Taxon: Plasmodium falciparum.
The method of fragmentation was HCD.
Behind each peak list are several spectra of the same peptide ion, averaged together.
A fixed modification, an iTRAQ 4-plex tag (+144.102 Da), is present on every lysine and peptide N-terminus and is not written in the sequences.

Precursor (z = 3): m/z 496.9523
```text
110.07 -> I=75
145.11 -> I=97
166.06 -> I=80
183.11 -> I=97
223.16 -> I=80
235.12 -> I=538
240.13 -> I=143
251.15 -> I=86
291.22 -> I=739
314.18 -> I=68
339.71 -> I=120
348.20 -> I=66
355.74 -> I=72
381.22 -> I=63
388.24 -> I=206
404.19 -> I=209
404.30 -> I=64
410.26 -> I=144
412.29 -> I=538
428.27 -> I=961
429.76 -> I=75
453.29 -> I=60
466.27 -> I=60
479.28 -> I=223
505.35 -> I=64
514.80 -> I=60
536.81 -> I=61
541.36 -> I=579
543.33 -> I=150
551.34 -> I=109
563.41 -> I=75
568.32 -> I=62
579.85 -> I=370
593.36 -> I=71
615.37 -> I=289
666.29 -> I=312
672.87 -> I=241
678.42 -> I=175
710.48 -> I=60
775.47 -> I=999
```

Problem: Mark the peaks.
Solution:
291.22 → y1+
563.41 → y2+
710.48 → y3+
355.74 → y3++
412.29 → y4++
543.33 → y6++
404.19 → b3+
666.29 → b5+
145.11 → whole tag

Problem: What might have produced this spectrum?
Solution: GSDFDIFKK (prob. 99%)

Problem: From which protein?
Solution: Protein PFC0760c (PFC0760c, O77384), residues 1132 to 1140.

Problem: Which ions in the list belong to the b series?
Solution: b3 and b5.